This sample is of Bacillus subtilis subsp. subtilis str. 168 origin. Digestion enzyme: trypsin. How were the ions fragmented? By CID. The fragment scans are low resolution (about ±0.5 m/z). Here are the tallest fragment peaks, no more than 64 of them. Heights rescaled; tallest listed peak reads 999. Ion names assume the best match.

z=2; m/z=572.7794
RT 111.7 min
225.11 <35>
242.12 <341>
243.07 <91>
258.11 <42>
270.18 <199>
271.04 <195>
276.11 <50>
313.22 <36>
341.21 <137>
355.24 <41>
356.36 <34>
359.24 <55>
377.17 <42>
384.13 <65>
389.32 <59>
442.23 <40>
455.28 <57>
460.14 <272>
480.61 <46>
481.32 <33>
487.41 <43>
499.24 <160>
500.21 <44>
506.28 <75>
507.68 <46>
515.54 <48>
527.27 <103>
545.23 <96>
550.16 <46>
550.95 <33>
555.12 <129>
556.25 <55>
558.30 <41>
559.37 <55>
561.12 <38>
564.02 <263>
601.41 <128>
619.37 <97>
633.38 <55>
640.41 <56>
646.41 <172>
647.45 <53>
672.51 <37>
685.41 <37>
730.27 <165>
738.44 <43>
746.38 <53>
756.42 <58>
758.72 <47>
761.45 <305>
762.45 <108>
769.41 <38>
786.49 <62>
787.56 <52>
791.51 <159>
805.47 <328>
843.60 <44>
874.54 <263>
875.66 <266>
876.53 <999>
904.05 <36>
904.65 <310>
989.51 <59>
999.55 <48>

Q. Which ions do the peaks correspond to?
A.
258.11 y2-H2O
276.11 y2
384.13 b3
389.32 y3
442.23 y4-H2O
481.32 b4-H2O
499.24 b4
500.21 b4 13C
564.02 parent-H2O(2+)
646.41 y5
647.45 y5 13C
685.41 b5
756.42 b6
761.45 y6
762.45 y6 13C
874.54 y7
989.51 y8

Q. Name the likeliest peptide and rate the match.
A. (+26.02)-EDLDWAIEK
Match probability: 90%